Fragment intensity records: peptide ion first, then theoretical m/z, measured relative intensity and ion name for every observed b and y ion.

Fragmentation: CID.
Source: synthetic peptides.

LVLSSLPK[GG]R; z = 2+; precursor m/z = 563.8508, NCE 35
175.1190	5	y1
213.1598	21	b2
314.2005	2	y4^2+
326.2438	11	b3
357.7165	3	y5^2+
401.2325	4	y6^2+
413.2758	8	b4
417.2568	12	y2
457.7745	67	y7^2+
476.7949	2	b8^2+
500.3079	13	b5
507.3087	39	y8^2+
514.3096	100	y3
613.3920	28	b6
627.3937	21	y4
710.4447	3	b7
714.4257	31	y5
801.4577	43	y6
914.5418	37	y7
952.5826	10	b8

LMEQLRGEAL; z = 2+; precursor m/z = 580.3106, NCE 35
203.1390	13	y2
245.1318	11	b2
374.1744	5	b3
386.2127	1	b6^2+
389.2031	6	y4
414.7234	3	b7^2+
458.2484	17	y8^2+
479.2448	12	b8^2+
502.2330	8	b4
514.7633	100	b9^2+
523.7686	15	y9^2+
545.3042	18	y5
615.3171	8	b5
658.3882	14	y6
771.4182	21	b6
786.4468	14	y7
828.4396	3	b7
915.4894	47	y8
957.4822	32	b8
1028.5193	9	b9
1046.5299	2	y9

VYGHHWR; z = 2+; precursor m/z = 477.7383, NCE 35
175.1190	13	y1
263.1390	13	b2
318.1617	23	y4^2+
320.1605	3	b3
346.6724	100	y5^2+
361.1983	42	y2
390.6824	4	b6^2+
428.2041	98	y6^2+
457.2194	47	b4
498.2572	75	y3
594.2783	24	b5
635.3161	18	y4
692.3375	99	y5
780.3576	11	b6
855.4009	6	y6

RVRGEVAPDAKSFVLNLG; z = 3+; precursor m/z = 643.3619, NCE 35
235.1533	6	b4^2+
299.6746	5	b5^2+
303.1663	3	y3
349.2088	5	b6^2+
384.7274	17	b7^2+
412.2779	2	b3
416.2504	6	y4
469.2994	3	b4
474.7793	3	y9^2+
490.7672	86	b9^2+
515.3188	3	y5
526.2858	32	b10^2+
532.2928	8	y10^2+
580.8192	23	y11^2+
590.3333	26	b11^2+
598.3420	8	b5
616.3377	6	y12^2+
633.8493	22	b12^2+
697.4104	3	b6
707.3835	11	b13^2+
730.3932	5	y14^2+
749.4192	3	y7
756.9177	65	b14^2+
758.9039	3	y15^2+
768.4475	3	b7
813.4597	100	b15^2+
870.4812	46	b16^2+
877.5142	5	y8
927.0233	2	b17^2+
948.5513	14	y9
980.5272	5	b9
1160.6310	2	y11

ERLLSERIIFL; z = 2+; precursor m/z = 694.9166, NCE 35
279.1703	1	y2
286.1510	1	b2
442.7511	10	b7^2+
499.2931	2	b8^2+
512.3191	1	b4
552.3448	1	y9^2+
599.3511	2	b5
629.3693	21	b10^2+
630.3953	100	y10^2+
661.4396	3	y5
728.3937	2	b6
790.4822	1	y6
877.5142	4	y7
990.5983	2	y8
1103.6823	3	y9

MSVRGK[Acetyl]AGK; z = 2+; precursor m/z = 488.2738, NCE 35
147.1128	9	y1
204.1343	33	y2
219.0798	5	b2
275.1714	27	y3
318.1482	4	b3
329.7034	4	y6^2+
351.1918	3	b6^2+
379.2376	19	y7^2+
386.7104	4	b7^2+
415.2211	6	b8^2+
422.7536	45	y8^2+
445.2769	4	y4
474.2493	28	b4
502.2984	25	y5
531.2708	5	b5
658.3995	17	y6
701.3763	56	b6
757.4679	13	y7
772.4134	93	b7
829.4349	100	b8
844.4999	23	y8